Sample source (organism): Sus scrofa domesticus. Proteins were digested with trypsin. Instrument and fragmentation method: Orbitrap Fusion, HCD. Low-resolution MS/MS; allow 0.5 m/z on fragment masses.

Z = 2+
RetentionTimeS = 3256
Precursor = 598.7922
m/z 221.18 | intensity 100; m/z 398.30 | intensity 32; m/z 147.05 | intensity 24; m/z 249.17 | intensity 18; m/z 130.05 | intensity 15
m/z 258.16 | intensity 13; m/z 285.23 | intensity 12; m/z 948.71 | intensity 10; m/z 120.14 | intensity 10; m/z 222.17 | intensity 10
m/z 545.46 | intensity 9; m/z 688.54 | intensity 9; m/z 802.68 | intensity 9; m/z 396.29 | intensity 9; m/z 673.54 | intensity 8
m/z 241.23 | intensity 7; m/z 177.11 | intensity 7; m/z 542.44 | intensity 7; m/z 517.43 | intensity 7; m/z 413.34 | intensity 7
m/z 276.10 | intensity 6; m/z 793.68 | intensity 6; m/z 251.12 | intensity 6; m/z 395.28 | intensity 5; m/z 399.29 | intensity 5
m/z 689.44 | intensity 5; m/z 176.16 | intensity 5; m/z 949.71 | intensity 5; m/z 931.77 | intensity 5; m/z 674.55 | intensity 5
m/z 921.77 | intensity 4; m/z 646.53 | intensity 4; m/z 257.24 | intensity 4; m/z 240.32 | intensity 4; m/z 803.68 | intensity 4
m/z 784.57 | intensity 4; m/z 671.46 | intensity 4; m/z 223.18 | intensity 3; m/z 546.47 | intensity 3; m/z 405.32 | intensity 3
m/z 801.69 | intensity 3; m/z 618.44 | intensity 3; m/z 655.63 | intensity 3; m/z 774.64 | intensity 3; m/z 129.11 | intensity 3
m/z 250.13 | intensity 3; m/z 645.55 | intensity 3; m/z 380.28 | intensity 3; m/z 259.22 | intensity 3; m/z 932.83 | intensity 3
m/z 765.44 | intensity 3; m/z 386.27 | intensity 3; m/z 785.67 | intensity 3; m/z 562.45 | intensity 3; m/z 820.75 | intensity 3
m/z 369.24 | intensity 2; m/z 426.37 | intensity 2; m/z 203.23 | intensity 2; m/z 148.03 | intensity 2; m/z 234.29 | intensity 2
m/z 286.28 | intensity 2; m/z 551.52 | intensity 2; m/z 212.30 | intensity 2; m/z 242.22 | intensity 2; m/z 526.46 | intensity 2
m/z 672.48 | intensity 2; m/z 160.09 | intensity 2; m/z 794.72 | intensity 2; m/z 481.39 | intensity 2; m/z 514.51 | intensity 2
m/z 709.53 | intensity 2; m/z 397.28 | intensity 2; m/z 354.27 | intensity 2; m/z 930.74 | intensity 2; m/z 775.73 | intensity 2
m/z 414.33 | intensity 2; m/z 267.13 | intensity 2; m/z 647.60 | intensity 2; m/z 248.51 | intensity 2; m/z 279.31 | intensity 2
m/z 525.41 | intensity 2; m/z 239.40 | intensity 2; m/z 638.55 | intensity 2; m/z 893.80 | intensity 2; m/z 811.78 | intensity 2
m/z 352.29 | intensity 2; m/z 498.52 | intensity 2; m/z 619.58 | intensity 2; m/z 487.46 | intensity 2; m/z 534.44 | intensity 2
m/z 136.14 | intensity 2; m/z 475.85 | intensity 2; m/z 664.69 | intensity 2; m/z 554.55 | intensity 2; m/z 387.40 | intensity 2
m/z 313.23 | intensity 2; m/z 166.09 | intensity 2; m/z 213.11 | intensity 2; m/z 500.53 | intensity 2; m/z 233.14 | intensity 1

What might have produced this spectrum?
TFFIHFQEQ
Chance of being right: 99%

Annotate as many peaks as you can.
120.14: imm(F)
129.11: y1-H2O
130.05: y1-NH3
147.05: y1
221.18: a2
249.17: b2
258.16: y2-H2O
276.10: y2
386.27: y3-H2O
396.29: b3
397.28: b3 M+1
646.53: b5
647.60: b5 M+1
688.54: y5
689.44: y5 M+1
948.71: y7
949.71: y7 M+1

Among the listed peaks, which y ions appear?
y1, y2, y5 and y7.

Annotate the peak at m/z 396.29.
The signal at m/z 396.29 is annotated b3: the first 3 residues (TFF), charge 1+.

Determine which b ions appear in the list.
b2, b3 and b5.